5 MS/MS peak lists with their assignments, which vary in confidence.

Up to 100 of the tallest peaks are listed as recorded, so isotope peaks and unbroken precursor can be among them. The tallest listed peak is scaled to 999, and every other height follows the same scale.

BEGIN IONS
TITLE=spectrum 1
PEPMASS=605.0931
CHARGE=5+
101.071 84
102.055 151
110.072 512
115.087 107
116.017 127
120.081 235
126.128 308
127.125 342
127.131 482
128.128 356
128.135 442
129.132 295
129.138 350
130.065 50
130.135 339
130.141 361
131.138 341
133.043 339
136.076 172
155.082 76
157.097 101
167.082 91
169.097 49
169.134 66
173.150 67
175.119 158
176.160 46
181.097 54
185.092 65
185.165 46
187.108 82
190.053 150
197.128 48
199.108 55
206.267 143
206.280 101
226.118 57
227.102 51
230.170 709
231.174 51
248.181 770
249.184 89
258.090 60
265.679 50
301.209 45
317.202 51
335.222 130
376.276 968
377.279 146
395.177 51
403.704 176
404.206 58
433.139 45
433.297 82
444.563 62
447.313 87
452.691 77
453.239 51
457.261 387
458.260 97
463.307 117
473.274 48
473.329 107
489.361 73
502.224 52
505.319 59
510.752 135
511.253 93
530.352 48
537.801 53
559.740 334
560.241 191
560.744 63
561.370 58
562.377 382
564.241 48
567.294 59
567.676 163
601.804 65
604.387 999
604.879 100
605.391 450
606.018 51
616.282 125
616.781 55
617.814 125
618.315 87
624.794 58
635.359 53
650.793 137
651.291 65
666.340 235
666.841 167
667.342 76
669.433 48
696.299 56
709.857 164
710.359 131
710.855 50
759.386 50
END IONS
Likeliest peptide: (tmt)-SAS(ph)PHDVDLC(cam)LVSPC(cam)EFEHRK(tmt)
Confidence: 98%
Alternative assignments: nothing close
Peak assignments:
ion	m/z
y1	376.276
tag ion	230.170
imm(H)	110.072
reporter ion	127.131
reporter ion	128.135
b3-H3PO4	457.261
reporter ion	130.141
reporter ion	128.128
reporter ion	129.138
reporter ion	127.125
reporter ion	131.138
reporter ion	130.135
imm(C(cam))	133.043
b8^2	559.740
reporter ion	126.128
reporter ion	129.132
y8^2	666.340
imm(F)	120.081
b8^2 iso1	560.241
b6-H3PO4^2	403.704
y8^2 iso1	666.841
y9^2	709.857
imm(E)	102.055
y1 iso1	377.279
b8-H3PO4^2	510.752
y9^2 iso1	710.359
y3^2	335.222
b9^2	616.282
y7^2	617.814
b3-H3PO4 iso1	458.260
b8-H3PO4^2 iso1	511.253
y7^2 iso1	618.315
b6^2	452.691
y8^2 iso2	667.342
b8^2 iso2	560.744
y8^3	444.563
b9-H3PO4^2	567.294
b6-H3PO4^2 iso1	404.206
b10^2	696.299
b9^2 iso1	616.781
y6^2	537.801
b7^2	502.224
b5^2	395.177
b7-H3PO4^2	453.239
tag ion iso1	231.174
b1	317.202
y9^2 iso2	710.855
y10^2	759.386
y3	669.433
internal PHDVD	564.241
y5^2	473.274

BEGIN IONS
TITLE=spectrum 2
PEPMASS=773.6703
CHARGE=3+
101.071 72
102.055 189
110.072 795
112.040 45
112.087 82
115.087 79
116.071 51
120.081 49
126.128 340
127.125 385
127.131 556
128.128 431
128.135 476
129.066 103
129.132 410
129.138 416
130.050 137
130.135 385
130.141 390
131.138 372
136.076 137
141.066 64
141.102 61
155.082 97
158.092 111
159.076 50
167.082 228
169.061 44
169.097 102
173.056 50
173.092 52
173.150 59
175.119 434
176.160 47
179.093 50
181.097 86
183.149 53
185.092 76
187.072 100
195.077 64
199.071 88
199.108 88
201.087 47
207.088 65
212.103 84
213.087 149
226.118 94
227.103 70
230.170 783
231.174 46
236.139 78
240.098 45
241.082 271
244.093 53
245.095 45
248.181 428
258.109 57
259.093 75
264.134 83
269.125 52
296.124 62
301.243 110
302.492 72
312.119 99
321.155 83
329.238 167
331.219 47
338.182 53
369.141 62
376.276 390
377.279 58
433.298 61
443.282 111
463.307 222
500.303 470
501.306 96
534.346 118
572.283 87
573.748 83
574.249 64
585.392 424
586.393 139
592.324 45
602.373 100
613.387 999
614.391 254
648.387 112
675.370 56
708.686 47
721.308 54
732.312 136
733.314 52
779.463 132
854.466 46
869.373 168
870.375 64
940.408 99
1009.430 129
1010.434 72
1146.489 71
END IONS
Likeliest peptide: (tmt)-VNGLPS(ph)PTHS(ph)AHC(cam)SFYR
Confidence: 65%
Alternative assignments: (tmt)-VNGLPSPT(ph)HS(ph)AHC(cam)SFYR [30%]
Too few site-determining ions to place the modification firmly.
Peak assignments for the first candidate:
ion	m/z
b4	613.387
imm(H)	110.072
tag ion	230.170
reporter ion	127.131
reporter ion	128.135
b3	500.303
y1	175.119
reporter ion	128.128
a4	585.392
reporter ion	129.138
reporter ion	129.132
reporter ion	130.141
reporter ion	130.135
reporter ion	127.125
reporter ion	131.138
reporter ion	126.128
b4 iso1	614.391
y6	869.373
b1	329.238
a4 iso1	586.393
imm(Y)	136.076
y5	732.312
b6-H3PO4	779.463
y8-H3PO4	1009.430
y1-NH3	158.092
b2	443.282
a1	301.243
y7	940.408
b3 iso1	501.306
y4	572.283
y9-H3PO4^2	573.748
y2-NH3	321.155
imm(R-NH3)	112.087
y8-H3PO4 iso1	1010.434
y9-H3PO4	1146.489
y6 iso1	870.375
y9-H3PO4^2 iso1	574.249
internal AHC(cam)	369.141
y2	338.182
y5 iso1	733.314
imm(F)	120.081
tag ion iso1	231.174

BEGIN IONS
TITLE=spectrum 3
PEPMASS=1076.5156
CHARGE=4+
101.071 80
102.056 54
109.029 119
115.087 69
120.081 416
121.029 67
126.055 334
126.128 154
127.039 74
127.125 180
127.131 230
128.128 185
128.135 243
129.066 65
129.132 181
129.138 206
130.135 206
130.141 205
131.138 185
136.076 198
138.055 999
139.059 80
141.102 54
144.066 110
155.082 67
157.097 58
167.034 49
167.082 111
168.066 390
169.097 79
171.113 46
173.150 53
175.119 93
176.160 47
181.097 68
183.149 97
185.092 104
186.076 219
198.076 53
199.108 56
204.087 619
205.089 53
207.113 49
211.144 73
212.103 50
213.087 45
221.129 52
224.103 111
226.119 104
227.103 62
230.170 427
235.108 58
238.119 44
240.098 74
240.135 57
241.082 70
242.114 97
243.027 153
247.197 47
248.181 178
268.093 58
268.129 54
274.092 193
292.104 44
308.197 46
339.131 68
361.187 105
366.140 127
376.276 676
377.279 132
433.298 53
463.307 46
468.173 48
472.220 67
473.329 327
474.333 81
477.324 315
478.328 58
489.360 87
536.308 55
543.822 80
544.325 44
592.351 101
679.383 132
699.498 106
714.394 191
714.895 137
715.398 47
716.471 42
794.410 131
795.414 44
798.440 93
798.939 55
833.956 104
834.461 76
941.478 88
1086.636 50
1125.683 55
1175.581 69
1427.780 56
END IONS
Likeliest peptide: unidentified

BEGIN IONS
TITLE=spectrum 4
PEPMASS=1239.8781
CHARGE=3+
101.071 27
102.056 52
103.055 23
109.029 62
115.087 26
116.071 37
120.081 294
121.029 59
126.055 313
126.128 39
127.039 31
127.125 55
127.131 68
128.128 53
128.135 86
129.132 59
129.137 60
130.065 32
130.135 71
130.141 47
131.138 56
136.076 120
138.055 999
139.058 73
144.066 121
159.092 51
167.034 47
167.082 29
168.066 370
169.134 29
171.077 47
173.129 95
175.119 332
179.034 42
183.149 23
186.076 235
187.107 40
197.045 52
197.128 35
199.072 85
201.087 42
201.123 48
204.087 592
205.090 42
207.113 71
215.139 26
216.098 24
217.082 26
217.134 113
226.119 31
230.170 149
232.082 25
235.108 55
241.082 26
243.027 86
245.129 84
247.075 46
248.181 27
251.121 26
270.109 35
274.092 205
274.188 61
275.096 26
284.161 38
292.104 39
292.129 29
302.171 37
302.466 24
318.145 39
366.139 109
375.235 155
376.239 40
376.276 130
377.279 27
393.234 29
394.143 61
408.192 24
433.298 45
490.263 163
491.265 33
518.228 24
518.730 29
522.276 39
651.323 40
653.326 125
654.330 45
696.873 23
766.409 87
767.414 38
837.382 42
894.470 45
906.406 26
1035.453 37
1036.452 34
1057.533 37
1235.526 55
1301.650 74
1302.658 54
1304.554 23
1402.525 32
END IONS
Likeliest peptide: no confident match

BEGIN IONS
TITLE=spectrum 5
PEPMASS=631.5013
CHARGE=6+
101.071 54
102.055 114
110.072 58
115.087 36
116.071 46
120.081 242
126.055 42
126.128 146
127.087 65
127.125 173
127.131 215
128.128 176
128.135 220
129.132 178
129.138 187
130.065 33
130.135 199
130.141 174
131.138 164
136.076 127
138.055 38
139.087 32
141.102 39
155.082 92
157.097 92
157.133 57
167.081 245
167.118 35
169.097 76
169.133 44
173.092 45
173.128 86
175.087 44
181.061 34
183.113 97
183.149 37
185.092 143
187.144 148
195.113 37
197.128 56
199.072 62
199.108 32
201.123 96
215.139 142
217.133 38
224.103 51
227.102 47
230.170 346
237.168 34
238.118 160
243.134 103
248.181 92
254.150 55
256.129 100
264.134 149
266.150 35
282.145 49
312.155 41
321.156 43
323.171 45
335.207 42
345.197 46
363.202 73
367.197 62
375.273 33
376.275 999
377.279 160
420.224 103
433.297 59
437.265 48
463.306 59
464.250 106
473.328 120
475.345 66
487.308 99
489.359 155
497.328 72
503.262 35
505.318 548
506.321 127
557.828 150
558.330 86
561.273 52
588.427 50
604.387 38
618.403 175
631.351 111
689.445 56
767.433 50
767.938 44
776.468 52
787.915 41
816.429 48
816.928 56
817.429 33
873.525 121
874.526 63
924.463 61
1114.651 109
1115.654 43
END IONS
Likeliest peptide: unassigned

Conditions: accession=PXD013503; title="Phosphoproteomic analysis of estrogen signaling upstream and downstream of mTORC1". The sample originates from Homo sapiens. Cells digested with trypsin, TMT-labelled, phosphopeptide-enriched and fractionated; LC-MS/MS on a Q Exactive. Acquisition instrument: Q Exactive.